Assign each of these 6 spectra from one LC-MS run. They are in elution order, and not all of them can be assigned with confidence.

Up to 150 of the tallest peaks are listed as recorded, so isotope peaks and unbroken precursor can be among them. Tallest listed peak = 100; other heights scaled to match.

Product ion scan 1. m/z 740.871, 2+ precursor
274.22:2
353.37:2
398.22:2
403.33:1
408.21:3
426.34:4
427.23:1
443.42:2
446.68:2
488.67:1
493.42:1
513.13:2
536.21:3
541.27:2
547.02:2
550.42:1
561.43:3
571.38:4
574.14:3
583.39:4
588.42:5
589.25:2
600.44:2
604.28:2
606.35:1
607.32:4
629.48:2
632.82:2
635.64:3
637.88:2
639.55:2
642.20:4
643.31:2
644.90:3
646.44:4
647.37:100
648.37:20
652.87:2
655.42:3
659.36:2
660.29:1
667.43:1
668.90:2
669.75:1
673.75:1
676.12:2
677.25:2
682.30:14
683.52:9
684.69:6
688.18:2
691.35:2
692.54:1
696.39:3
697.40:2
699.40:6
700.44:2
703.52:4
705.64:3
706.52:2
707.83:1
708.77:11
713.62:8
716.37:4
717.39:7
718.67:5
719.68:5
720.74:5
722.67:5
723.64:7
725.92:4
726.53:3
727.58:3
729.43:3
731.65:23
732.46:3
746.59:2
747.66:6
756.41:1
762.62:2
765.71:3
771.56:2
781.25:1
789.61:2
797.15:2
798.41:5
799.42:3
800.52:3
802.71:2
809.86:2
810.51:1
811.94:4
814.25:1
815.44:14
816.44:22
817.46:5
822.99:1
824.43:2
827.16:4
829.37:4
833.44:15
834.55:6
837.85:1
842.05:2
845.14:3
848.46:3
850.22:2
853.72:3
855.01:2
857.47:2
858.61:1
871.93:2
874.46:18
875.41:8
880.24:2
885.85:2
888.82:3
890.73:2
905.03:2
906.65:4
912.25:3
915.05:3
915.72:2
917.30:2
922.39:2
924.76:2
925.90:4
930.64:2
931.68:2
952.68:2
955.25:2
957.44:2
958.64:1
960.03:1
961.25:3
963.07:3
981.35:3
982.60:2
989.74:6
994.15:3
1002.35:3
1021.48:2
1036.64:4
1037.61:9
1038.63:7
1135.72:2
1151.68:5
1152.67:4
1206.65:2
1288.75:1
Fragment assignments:
y5	647.37
parent-H2O++	731.65
b8-NH3	816.44
y5 iso1	648.37
y7	874.46
b8	833.44
b8-H2O	815.44
y8	1037.61
y7 iso1	875.41
b7-NH3	717.39
y8 iso1	1038.63
b8 iso1	834.55
b8-NH3 iso1	817.46
y9	1151.68
b7-H2O	716.37
y9 iso1	1152.67
b5-NH3	426.34
y6-NH3	729.43
b11	1206.65
b5-NH3 iso1	427.23
Plausible peptides:
  IGGTNYQVPM(+15.99)EVR as its M+1 isotope	confident
Backbone bonds with an ion: 5 of 12
Protein's organism: Mesomycoplasma hyopneumoniae
Neutral mass: 1479.727 Da (M+1 peak)

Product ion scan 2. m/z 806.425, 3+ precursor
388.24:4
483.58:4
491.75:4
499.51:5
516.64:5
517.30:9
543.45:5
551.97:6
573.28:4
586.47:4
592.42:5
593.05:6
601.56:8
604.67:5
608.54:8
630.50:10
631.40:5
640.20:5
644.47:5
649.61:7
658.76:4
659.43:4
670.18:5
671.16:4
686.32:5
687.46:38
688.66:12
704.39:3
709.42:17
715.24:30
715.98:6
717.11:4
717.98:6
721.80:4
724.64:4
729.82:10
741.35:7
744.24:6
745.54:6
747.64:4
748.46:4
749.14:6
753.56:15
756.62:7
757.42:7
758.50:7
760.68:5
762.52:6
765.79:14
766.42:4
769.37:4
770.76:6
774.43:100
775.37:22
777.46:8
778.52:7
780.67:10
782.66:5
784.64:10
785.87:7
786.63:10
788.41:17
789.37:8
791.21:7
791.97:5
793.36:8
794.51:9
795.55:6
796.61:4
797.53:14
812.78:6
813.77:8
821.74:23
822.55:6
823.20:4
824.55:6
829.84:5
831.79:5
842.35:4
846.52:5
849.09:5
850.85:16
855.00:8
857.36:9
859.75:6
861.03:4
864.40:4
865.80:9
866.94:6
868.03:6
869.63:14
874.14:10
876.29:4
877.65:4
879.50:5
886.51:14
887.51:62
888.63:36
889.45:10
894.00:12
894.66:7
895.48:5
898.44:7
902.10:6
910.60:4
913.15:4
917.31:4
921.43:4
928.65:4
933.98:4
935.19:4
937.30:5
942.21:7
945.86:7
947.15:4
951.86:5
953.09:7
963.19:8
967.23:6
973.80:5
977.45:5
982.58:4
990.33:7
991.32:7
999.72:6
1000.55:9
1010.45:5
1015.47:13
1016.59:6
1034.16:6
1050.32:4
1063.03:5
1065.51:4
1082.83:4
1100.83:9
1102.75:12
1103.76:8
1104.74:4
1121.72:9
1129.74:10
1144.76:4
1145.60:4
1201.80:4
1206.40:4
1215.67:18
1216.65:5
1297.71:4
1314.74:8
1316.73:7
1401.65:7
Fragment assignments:
y7	774.43
y8	887.51
y6	687.46
y8 iso1	888.63
y19+++	715.24
y7 iso1	775.37
b11	1215.67
y13++ or y19-H2O+++	709.42
y20+++	753.56
b14++ or y14++	765.79
b8	886.51
y8-H2O or b8-NH3	869.63
y18++ or y9	1015.47
y6 iso1	688.66
y10	1102.75
b17++ or y16++	894.00
y5	630.50
y20++	1129.74
y4	517.30
b16++	865.80
b21++	1121.72
b12	1314.74
y10 iso1	1103.76
b7	758.50
y12	1316.73
y5 iso1	631.40
b11 iso1	1216.65
y11	1201.80
b4	388.24
Plausible peptides:
  SADNQNKQITDVSKISGLVNER as its M+1 isotope	confident
Backbone bonds with an ion: 14 of 21
Protein's organism: Mesomycoplasma hyopneumoniae
Neutral mass: 2416.253 Da (M+1 peak)

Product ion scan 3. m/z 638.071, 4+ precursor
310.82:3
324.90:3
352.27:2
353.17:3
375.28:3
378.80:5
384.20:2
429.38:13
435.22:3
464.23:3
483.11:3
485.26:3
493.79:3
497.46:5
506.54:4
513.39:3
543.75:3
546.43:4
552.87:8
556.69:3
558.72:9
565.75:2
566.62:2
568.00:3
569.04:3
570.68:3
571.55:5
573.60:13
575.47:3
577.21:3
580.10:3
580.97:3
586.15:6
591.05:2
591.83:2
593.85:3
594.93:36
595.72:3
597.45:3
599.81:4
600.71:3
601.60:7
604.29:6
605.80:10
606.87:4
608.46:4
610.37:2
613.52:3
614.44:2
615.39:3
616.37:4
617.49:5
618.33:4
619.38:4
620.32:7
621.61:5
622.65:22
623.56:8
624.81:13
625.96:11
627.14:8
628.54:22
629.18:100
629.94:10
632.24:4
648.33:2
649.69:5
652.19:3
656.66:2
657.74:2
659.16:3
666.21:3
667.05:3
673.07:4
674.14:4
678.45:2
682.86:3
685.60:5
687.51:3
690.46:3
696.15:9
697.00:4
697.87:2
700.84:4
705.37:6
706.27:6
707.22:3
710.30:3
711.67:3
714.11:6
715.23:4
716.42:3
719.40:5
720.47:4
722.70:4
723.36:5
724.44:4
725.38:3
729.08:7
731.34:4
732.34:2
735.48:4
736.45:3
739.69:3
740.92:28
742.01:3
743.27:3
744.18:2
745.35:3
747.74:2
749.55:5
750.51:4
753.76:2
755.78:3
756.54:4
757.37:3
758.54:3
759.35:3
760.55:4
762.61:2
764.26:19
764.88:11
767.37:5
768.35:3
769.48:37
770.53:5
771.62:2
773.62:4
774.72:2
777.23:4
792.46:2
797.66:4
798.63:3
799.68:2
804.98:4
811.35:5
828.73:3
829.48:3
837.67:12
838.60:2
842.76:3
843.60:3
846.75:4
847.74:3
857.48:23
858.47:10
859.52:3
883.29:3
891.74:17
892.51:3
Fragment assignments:
y11++	769.48
y13+++	594.93
y6	857.48
y14+++	628.54
y18+++	764.26
y13++	891.74
y6++	429.38
b14-H2O++	837.67
y6 iso1	858.47
y10++	696.15
b7	767.37
b7 iso1	768.35
Plausible peptides:
  EEGGRHTPFFKNYKPQFYFR as its M+1 isotope	probable
  EEGGRHTPFFKN(+0.98)YKPQFYFR	unlikely
Backbone bonds with an ion: 6 of 19
Protein's organism: Mesomycoplasma hyopneumoniae
Neutral mass: 2548.255 Da (M+1 peak)

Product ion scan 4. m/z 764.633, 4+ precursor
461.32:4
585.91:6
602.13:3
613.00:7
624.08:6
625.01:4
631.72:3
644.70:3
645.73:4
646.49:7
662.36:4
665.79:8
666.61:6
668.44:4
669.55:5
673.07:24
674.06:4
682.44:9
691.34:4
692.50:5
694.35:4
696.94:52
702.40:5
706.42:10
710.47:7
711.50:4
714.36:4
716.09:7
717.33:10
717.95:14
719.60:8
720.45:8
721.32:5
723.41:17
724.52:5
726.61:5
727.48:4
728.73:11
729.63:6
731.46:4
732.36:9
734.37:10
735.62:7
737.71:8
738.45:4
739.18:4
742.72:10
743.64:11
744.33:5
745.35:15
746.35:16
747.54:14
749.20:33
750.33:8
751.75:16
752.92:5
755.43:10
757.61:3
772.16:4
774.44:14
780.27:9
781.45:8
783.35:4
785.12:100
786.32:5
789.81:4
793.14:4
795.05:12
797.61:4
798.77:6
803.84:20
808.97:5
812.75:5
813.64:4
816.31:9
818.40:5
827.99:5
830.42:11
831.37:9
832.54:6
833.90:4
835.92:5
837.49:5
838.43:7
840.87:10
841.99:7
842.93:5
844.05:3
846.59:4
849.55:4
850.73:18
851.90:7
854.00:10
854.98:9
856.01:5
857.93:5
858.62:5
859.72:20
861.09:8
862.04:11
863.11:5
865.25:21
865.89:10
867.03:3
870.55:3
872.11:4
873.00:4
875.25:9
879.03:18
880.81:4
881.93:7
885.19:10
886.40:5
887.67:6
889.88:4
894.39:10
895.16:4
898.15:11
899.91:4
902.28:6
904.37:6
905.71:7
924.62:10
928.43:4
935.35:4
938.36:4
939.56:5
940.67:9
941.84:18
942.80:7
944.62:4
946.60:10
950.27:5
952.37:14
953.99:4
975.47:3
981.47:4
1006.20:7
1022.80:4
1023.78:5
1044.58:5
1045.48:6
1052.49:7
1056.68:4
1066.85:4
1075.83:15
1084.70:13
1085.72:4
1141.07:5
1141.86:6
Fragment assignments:
y7	774.44
b18++	1084.70
y14++	795.05
b7-H2O	830.42
b6	720.45
b6 iso1	721.32
y4	461.32
Plausible peptides:
  ISYLENKFNDLEEEKNNSIQNAVSQK as its M+1 isotope	possible
  ISYLENKFN(+0.98)DLEEEKNNSIQNAVSQK	unlikely
  ISYLEN(+0.98)KFNDLEEEKNNSIQNAVSQK	unlikely
Protein's organism: Mesomycoplasma hyopneumoniae
Neutral mass: 3054.503 Da (M+1 peak)

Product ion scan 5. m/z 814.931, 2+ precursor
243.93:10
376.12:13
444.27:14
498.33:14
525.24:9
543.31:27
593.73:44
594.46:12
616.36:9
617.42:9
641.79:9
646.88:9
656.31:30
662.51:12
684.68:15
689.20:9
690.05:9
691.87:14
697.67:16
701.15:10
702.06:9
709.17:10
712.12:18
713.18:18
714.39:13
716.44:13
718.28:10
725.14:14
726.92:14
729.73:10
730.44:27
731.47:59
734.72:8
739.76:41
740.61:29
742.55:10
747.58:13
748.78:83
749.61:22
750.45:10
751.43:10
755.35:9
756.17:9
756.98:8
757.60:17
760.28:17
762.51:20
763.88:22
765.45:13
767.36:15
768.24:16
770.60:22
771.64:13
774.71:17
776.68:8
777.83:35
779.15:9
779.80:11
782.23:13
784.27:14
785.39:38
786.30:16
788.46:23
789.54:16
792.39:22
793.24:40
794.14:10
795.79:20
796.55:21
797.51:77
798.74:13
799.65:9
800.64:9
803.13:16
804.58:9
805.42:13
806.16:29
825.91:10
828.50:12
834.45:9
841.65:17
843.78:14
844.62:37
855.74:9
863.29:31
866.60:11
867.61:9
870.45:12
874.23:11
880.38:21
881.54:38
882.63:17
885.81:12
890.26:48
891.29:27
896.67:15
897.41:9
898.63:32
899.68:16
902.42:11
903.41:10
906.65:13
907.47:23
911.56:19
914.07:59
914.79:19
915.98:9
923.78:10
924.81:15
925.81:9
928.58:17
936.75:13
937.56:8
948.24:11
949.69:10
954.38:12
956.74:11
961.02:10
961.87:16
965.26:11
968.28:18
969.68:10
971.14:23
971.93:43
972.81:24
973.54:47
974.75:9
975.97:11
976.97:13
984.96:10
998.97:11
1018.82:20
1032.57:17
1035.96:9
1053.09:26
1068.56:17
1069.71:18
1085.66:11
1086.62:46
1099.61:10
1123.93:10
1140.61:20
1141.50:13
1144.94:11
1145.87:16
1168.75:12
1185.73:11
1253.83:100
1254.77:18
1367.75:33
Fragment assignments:
b11	1253.83
y6	731.47
y8	973.54
y9	1086.62
y10++	593.73
b7	785.39
y7	844.62
b12	1367.75
b8	898.63
b6	656.31
parent-H2O++	806.16
b5	543.31
b10	1140.61
b11 iso1	1254.77
b7 iso1	786.30
b8 iso1	899.68
b4	444.27
y3	376.12
b10 iso1	1141.50
y10	1185.73
b5-H2O	525.24
Plausible peptides:
  TNDLVLEINKINQ(+0.98)N	likely
  TNDLVLEINKINQN(+0.98)	unlikely
  TNDLVLEINKIN(+0.98)QN	unlikely
Protein's organism: Mesomycoplasma hyopneumoniae
Neutral mass: 1627.847 Da

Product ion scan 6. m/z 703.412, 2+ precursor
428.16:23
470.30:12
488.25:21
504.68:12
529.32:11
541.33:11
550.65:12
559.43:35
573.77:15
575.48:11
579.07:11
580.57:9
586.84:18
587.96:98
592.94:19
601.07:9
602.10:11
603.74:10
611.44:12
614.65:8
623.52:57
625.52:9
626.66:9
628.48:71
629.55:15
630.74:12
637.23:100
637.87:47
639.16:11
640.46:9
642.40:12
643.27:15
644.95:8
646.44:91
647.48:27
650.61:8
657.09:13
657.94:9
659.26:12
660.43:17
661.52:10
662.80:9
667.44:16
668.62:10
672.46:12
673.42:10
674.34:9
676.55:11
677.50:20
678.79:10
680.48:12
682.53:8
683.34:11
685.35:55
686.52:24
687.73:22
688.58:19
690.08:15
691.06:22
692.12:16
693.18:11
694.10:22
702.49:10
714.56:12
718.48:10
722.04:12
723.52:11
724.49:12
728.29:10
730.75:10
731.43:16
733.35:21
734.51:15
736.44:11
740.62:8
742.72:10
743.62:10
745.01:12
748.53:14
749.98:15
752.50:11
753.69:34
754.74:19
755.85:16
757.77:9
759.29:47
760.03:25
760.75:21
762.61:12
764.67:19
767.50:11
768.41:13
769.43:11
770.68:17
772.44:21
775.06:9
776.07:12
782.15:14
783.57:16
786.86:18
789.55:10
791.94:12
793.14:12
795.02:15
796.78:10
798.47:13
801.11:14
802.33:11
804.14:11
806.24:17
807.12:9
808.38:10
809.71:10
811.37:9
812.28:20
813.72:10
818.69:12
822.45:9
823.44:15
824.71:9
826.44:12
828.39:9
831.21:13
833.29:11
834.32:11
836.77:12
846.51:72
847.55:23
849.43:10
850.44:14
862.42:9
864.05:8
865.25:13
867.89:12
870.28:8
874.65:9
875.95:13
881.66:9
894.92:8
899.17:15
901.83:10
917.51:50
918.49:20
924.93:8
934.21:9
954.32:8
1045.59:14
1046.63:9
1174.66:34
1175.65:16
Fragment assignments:
b11++	587.96
b6	646.44
b8	846.51
b9	917.51
y7	759.29
y5	559.43
b11	1174.66
b6 iso1	647.48
b8 iso1	847.55
parent-H2O++	694.10
b7	733.35
y4	488.25
b9 iso1	918.49
b11 iso1	1175.65
b10	1045.59
y6	672.46
b10 iso1	1046.63
Plausible peptides:
  GYLKIASLAQEVL as its M+1 isotope	confident
Backbone bonds with an ion: 6 of 12
Protein's organism: Mesomycoplasma hyopneumoniae
Neutral mass: 1404.809 Da (M+1 peak)

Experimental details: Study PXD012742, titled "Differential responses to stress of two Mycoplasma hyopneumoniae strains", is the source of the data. The study covers Mesomycoplasma hyopneumoniae J and Mesomycoplasma hyopneumoniae 7448. Conditions of this sample: strain: 7448; treatment: control (no stress). Digestion enzyme: trypsin. The peptide ions were fragmented by CID; the mass spectrometer was LTQ Orbitrap Elite. Fragment masses are of low resolution, good to about 0.5 m/z.